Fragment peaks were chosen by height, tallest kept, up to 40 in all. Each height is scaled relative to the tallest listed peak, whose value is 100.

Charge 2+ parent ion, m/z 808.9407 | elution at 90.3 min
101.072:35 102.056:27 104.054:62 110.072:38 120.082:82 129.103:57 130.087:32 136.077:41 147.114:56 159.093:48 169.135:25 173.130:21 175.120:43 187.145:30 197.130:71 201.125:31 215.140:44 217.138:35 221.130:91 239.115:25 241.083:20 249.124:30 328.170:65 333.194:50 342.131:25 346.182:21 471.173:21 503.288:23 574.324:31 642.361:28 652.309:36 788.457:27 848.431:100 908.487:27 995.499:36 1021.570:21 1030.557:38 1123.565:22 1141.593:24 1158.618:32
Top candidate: ITMIQNQTLANELK (prob. 0.99)
PTMs: none; Formula: C69H121N19O23S; Precursor mass error: +4.0 ppm; Matched intensity: 43%; Bonds covered: 8 of 13; Source protein: Mitochondrial thiamine pyrophosphate carrier 1 (CAALFM_C107820WA, Q5A7A9); Protein positions: 136-149; Organism: Candida albicans; Observed mass: 1615.867 Da; Order taken from the database: I1-T2, N6-Q7, T8-L9, N11-L13
Assigned peaks:
101.072 35 imm(Q)
102.056 27 imm(E)
104.054 62 imm(M)
110.072 38 n/a
120.082 82 n/a
129.103 57 y1-18
130.087 32 y1-17
136.077 41 n/a
147.114 56 y1
159.093 48 n/a
169.135 25 n/a
173.130 21 n/a
175.120 43 n/a
187.145 30 a2
197.130 71 b2-18
201.125 31 n/a
215.140 44 b2
217.138 35 n/a
221.130 91 n/a
239.115 25 n/a
241.083 20 n/a
249.124 30 n/a
328.170 65 b3-18
333.194 50 n/a
342.131 25 n/a
346.182 21 b3
471.173 21 n/a
503.288 23 y4
574.324 31 y5
642.361 28 n/a
652.309 36 n/a
788.457 27 y7
848.431 100 n/a
908.487 27 n/a
995.499 36 n/a
1021.570 21 n/a
1030.557 38 y9
1123.565 22 n/a
1141.593 24 y10-17
1158.618 32 y10
Probable second peptide in the scan: TFTTVADHQTTVQFPVYQGER [z=3] - y1 175.12, b2 249.12, y5 652.31, y7 848.43, y8 995.50, y9 1123.57

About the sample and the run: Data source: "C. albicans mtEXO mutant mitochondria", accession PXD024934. Organism: Candida albicans. Recorded for this sample: material: isolated mitochondria; extract: FASP trypsin digest. Protease: trypsin. Acquisition: HCD on LTQ Orbitrap Elite.